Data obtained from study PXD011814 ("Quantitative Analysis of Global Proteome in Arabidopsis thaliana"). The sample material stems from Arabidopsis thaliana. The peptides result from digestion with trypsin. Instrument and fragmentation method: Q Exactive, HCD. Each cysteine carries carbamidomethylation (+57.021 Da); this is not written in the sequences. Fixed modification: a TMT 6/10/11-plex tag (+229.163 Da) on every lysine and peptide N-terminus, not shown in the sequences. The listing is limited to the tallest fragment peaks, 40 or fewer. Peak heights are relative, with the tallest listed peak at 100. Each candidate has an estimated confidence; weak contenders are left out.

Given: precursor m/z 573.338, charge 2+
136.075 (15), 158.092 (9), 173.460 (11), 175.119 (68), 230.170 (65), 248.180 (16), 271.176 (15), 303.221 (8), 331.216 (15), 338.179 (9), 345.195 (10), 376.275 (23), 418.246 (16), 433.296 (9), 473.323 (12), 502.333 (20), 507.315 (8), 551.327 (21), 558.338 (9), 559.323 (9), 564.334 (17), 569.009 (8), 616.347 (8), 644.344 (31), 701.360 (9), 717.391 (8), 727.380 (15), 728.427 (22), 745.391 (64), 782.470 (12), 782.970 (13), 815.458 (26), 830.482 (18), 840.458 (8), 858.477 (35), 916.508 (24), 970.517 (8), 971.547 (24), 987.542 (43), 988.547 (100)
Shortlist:
#1 TSPETILR (confident, 99%)
Molecular formula: C47[13C]4H89N12[15N]O16
Share of listed intensity explained: 57%
Bonds covered: 6 of 7
Observed mass: 1144.661 Da
Order taken from the database: P3-E4
Peak identities: y1-17 at 158.092 | y1 at 175.119 | tag ion at 230.170 | y2-17 at 271.176 | a1 at 303.221 | b1 at 331.216 | b2 at 418.246 | y4 at 502.333 | p-18^2+ at 564.334 | a4 at 616.347 | b4 at 644.344 | a5 at 717.391 | b5-18 at 727.380 | y6 at 728.427 | b5 at 745.391 | y7 at 815.458 | a6 at 830.482 | b6-18 at 840.458 | b6 at 858.477 | b7 at 971.547